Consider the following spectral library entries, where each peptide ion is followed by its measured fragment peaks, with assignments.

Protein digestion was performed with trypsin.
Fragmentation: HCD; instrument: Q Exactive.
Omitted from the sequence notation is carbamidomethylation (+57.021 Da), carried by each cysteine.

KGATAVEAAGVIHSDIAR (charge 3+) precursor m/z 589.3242
129.1022	54	?
143.1178	7	internal AV-28
147.1126	9	?
166.0609	8	?
169.0969	6	b_2-17
171.1125	7	internal AV
173.0920	9	internal AT
175.1187	29	y_1
186.1238	6	b_2
187.1439	17	?
195.0874	7	?
212.1025	7	internal GAT-18
215.1390	8	?
226.1183	7	?
229.1180	8	internal VE
230.1133	7	internal GAT
240.1340	7	b_3-17
251.1499	10	internal IH
257.1605	8	b_3
258.1445	7	?
283.1396	11	?
300.1544	7	internal AVE
301.1492	11	internal GATA
303.2134	6	?
340.1977	7	b_4-18
340.6767	13	y_6-18(2+)
349.6822	65	y_6(2+)
359.2394	38	y_3
364.7007	7	b_8(2+)
400.2186	12	b_9(2+)
406.2244	15	y_7(2+)
416.6815	12	?
429.2471	10	b_5
474.2667	12	y_4
483.2494	7	?
484.2686	9	y_9(2+)
519.7870	7	y_10(2+)
528.3138	13	b_6
555.3068	7	y_11(2+)
555.8085	8	y_11(2+) isotope
561.2986	82	y_5
583.3207	7	precursor-18(3+)
583.6516	9	precursor-17(3+)
657.3568	15	b_7
669.3682	6	y_13(2+)
669.8638	7	y_13(2+) isotope
698.3569	100	y_6
704.8721	8	?
708.3535	6	?
728.3949	18	b_8
799.4302	6	b_9
811.4410	54	y_7
832.3567	8	?
837.3985	8	?
856.4511	43	b_10
910.5090	9	y_8
932.4915	8	?
955.5201	34	b_11
965.4926	9	?
967.5303	33	y_9
1038.5685	19	y_10
1068.6045	13	b_12
1109.6050	14	y_11
1238.6488	16	y_12
Certainty: 99%

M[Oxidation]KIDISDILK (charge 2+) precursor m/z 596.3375
84.0449	4	?
84.0813	47	immonium K-17
86.0970	100	immonium L/I
101.0713	4	?
102.0553	4	?
110.0715	8	?
120.0810	27	?
129.1024	85	y_1-18
130.0864	29	y_1-17
136.0757	16	?
139.0865	9	?
141.1022	11	?
147.1128	53	y_1
165.0691	4	?
165.1024	3	?
175.1188	5	?
184.1081	21	?
187.1439	11	?
193.0970	4	?
195.1129	5	?
199.1805	5	?
201.1237	7	internal IS
212.1393	52	b_2-64
218.1496	4	?
229.1182	7	internal ID
235.1077	16	?
242.1859	7	y_2-18
258.1270	4	b_2-18
259.1103	4	b_2-17
260.1968	31	y_2
263.1018	6	?
270.1805	6	?
276.1376	37	b_2
280.1652	6	?
307.2127	5	?
316.1500	14	internal DIS
325.2232	11	b_3-64
373.2811	17	y_3
389.2213	26	b_3
410.1989	5	b_7(2+)
429.2348	7	internal IDIS
431.1771	12	internal DISD
440.2498	4	b_4-64
488.3067	5	y_4
504.2488	8	b_4
521.2939	5	?
522.8178	6	y_9(2+)
527.8101	5	?
544.2630	15	?
555.8244	5	?
564.3370	15	precursor-64(2+)
575.3403	14	y_5
617.3332	7	b_5
634.3028	4	?
657.3459	8	?
688.4243	15	y_6
755.3928	5	b_7-64
785.4371	4	y_7-18
803.4504	46	y_7
819.3907	19	b_7
868.4755	6	b_8-64
916.5344	45	y_8
932.4751	10	b_8
1044.6288	5	y_9
Certainty: 99%

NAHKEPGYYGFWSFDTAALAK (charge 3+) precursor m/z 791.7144
172.1077	9	?
175.0862	10	?
177.1020	8	?
187.1437	7	?
193.0970	7	internal GY-28
207.1124	9	internal SF-28
218.1496	26	y_2
221.0918	10	internal GY
223.1549	17	?
235.1076	6	internal SF
244.1288	9	internal TAA
251.1499	9	?
257.0916	7	?
266.1606	11	internal HK
270.1079	8	?
274.1180	9	internal WS
299.1381	8	?
305.1352	20	b_3-18
306.1590	10	internal FW-28
318.1444	19	internal PGY
323.1461	33	b_3
331.2334	25	y_3
334.1543	7	internal FW
340.1722	7	?
359.1550	14	internal DTAA
383.1906	7	?
402.2704	27	y_4
435.2161	18	?
449.2138	12	b_8(2+)
451.2405	11	b_4
453.2123	7	?
472.2395	7	?
473.3077	13	y_5
486.1998	6	?
504.2074	10	?
506.2234	7	?
516.7484	15	?
522.2153	6	?
545.2587	11	?
559.2562	17	b_10(2+)
562.2733	9	b_5-18
574.3549	30	y_6
575.2441	16	?
580.2831	33	b_5
593.2551	14	?
618.7927	15	?
619.2958	17	?
632.7906	13	b_11(2+)
688.3295	9	?
689.3823	31	y_7
706.3391	9	?
712.3386	8	?
836.4500	46	y_8
881.4124	6	?
897.4203	18	b_8
923.4821	100	y_9
1060.4832	7	b_9
1109.5613	49	y_10
1117.5038	13	b_10
1256.6317	8	y_11
1264.5739	16	b_11
1313.6523	19	y_12
1331.6589	9	?
1332.6604	10	?
Certainty: 99%

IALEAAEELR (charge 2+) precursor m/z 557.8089
84.0447	2	immonium E-18
84.0812	4	?
86.0968	100	immonium L/I
86.0989	1	?
91.9262	1	?
102.0552	4	immonium E
110.0715	5	?
120.0808	2	?
129.1022	3	?
130.0651	1	?
130.0862	2	?
136.0756	2	?
147.1125	3	?
157.1333	38	a_2
158.0921	2	y_1-17
159.0915	1	?
173.0918	2	internal EA-28
175.1187	9	y_1
185.1282	49	b_2
185.1646	1	?
197.1284	1	?
201.0867	5	internal EA
213.1595	3	?
215.1387	12	internal LE-28
216.0974	1	?
218.1492	1	?
226.1548	1	?
235.1187	1	?
243.1335	11	internal LE
244.1651	8	?
253.1907	3	?
259.0922	1	internal EE
271.1763	2	y_2-17
272.1235	1	internal EAA
288.2025	9	y_2
298.2120	5	b_3
312.2277	1	?
314.1704	7	internal ALE
385.2072	3	internal ALEA
417.2447	5	y_3
427.2546	1	b_4
446.1700	3	?
546.2872	6	y_4
617.3245	13	y_5
688.3610	29	y_6
799.3926	3	y_7-18
802.4111	1	?
817.4035	23	y_7
930.4877	21	y_8
1001.5247	10	y_9
Certainty: 99%

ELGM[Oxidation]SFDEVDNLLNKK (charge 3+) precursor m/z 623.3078
129.1021	53	y_1-18
130.0861	15	y_1-17
136.0755	44	?
141.0656	14	?
147.1125	27	y_1
148.0601	34	?
157.1333	25	?
166.0860	13	?
169.1332	23	?
171.1489	30	?
175.1186	17	?
183.1489	15	?
185.1282	30	?
197.1282	64	?
199.1438	36	?
199.1801	76	?
205.0638	20	?
207.1125	37	?
215.1387	86	a_2
217.1364	38	?
225.1230	33	b_2-18
226.1178	18	?
227.1749	100	?
232.1399	19	?
235.1072	13	?
239.0943	14	?
244.1651	29	?
245.0764	21	?
245.1313	23	?
247.1284	21	?
251.1021	54	?
270.1807	28	?
275.2073	18	y_2
279.0969	21	?
389.2498	25	y_3
407.1550	25	?
414.2342	50	y_7-17(2+)
429.1796	14	b_4-18
438.3067	16	?
471.2772	14	?
502.3334	31	y_4
525.2666	15	?
526.3087	14	?
594.3154	14	y_10(2+)
657.3494	21	?
704.3563	14	?
711.3680	14	y_12(2+)
711.8668	16	y_12(2+) isotope
725.4182	35	?
729.4611	19	y_6
731.3458	15	?
770.4330	36	?
813.4703	17	?
817.4407	14	?
827.4604	87	y_7-17
842.4216	14	?
844.4879	34	y_7
863.4402	38	?
888.4784	14	?
902.4544	16	?
941.5474	15	?
943.5541	17	y_8
1047.5560	29	?
1187.6252	20	y_10
Certainty: 99%